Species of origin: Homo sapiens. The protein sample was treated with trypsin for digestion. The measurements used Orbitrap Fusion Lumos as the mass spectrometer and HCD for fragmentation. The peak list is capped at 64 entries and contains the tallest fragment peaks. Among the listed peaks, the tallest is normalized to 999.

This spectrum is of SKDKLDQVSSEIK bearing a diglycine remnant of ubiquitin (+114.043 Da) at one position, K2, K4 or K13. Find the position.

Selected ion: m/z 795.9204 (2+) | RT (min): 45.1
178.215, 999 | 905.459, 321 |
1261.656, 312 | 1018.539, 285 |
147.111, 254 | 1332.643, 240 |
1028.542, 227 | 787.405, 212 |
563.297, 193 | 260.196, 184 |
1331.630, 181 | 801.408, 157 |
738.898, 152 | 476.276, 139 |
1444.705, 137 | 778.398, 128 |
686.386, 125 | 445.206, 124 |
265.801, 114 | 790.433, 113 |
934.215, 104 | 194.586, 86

There is a fit between b3 at 445.206 and y11 at 1261.656 and K2, and none between b3 at 445.206 and y11 at 1261.656 and K4. Judged by y8 at 905.459, y9 at 1018.539 and y11 at 1261.656, the fit is to K2 and not to K13. Site: K2. Peptide: SK[GG]DKLDQVSSEIK.

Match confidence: 98%
Peak annotations:
y1 147.111
y2 260.196
b3 445.206
y4 476.276
y5 563.297
b5 686.386
precursor-NH3++ 787.405
y7 790.433
b6 801.408
y8 905.459
y9 1018.539
b8 1028.542
y11 1261.656
b11 1331.630
b11 13C 1332.643
b12 1444.705